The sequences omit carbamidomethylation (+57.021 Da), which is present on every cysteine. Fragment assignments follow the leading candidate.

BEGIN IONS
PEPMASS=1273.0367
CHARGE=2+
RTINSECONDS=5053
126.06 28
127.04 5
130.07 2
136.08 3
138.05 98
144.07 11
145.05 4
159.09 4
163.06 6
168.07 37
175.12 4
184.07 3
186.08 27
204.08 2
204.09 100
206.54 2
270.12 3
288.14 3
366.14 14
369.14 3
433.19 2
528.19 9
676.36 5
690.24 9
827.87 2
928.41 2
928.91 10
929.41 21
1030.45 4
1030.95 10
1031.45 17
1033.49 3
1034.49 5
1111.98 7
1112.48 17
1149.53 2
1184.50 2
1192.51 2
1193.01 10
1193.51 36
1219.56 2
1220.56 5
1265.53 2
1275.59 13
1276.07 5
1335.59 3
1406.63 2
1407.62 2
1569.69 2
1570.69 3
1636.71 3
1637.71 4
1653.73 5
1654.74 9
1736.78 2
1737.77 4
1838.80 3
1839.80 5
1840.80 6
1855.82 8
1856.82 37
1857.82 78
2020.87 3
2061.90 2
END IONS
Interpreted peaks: none
Peptide candidates: no confident match

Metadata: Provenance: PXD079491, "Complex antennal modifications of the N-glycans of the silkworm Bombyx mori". Derived from Bombyx mori. The sample: extract: HILIC glycopeptide enrichment, trypsin in-solution digest. enzyme=trypsin. Fragmentation by HCD; spectra measured on Q Exactive HF.